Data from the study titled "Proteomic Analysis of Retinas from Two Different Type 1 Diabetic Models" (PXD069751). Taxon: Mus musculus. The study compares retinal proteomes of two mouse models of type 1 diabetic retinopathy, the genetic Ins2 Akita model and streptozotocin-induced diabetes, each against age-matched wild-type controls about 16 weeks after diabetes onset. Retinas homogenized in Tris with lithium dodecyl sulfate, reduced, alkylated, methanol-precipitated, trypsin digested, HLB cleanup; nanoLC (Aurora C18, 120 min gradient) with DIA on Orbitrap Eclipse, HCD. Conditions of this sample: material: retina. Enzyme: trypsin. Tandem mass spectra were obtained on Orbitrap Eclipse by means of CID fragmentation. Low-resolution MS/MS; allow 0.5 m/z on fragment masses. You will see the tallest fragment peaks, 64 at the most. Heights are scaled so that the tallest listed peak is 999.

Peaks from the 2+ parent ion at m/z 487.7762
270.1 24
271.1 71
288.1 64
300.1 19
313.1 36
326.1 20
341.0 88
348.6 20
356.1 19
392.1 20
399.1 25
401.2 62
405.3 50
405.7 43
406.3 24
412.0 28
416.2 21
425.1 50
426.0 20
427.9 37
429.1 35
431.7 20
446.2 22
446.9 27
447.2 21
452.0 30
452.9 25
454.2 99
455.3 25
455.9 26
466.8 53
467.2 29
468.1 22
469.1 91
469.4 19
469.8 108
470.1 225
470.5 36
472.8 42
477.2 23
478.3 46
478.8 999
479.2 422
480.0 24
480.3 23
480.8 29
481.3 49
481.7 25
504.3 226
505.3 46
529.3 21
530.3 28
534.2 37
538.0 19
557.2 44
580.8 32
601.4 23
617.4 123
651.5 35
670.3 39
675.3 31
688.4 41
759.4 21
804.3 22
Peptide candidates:
* QSAALCLLR - 0.99
Modifications: none
Monoisotopic mass: 973.5379 Da
Precursor error: -0.0 ppm
Bonds covered: 6 of 8
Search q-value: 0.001
Precursor neutral mass: 973.538 Da
What each peak is: 271.1 (y2-17); 288.1 (y2); 341.0 (b4-17); 401.2 (y3); 454.2 (b5-17); 455.3 (b5-17 13C); 478.8 (parent-18^2); 504.3 (y4); 505.3 (y4 13C); 557.2 (b6-17); 617.4 (y5); 670.3 (b7-17); 688.4 (y6); 759.4 (y7)